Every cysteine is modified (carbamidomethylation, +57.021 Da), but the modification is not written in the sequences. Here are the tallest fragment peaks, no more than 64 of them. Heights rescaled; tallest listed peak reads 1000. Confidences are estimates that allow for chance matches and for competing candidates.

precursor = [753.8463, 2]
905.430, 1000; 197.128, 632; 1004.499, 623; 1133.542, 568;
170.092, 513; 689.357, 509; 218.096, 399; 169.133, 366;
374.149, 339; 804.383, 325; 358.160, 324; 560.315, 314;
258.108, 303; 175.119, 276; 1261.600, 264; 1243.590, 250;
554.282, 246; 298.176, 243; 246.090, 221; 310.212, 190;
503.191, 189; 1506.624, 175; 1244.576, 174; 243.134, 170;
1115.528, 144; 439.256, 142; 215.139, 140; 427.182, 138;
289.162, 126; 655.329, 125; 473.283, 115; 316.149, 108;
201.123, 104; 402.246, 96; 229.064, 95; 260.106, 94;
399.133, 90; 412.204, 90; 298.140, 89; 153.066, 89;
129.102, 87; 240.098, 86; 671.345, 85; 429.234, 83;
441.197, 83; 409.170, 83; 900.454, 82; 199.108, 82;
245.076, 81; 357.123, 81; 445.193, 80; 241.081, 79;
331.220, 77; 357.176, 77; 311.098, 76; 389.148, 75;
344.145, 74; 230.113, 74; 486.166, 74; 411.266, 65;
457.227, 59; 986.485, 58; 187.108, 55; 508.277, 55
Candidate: NMQEVTDESALNR (prob. 0.99)
Modified residues: none
Monoisotopic mass: 1505.6780 Da
Mass error: +0.0 ppm
Matched intensity: 61%
Order not shown by the fragments: N1-M2
Matched peaks: 175.119: y1 | 201.123: internal VT | 218.096: a2 | 229.064: b2-NH3 | 230.113: internal QE-CO | 240.098: internal QE-H2O | 245.076: internal DE | 246.090: b2 | 258.108: internal QE | 260.106: internal MQ | 289.162: y2 | 298.140: internal VTD-H2O | 316.149: internal VTD | 357.123: b3-NH3 | 357.176: internal QEV | 374.149: b3 | 389.148: internal MQE | 402.246: y3 | 445.193: internal EVTD | 473.283: y4 | 486.166: b4-NH3 | 503.191: b4 | 560.315: y5 | 671.345: y6-H2O | 689.357: y6 | 804.383: y7 | 905.430: y8 | 986.485: y9-H2O | 1004.499: y9 | 1115.528: y10-H2O | 1133.542: y10 | 1243.590: y11-H2O | 1244.576: y11-NH3 | 1261.600: y11

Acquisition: Species listed for the study: Spodoptera frugiperda and Trichoplusia ni. Experimental condition: strain: Sf21; material: cells; extract: tryptic peptides, high pH reversed-phase prefractionated; method: MaxQuant Andromeda peak list, HCD FTMS. Digestion protease: trypsin. Note that fragments of known charge are reported as if singly charged.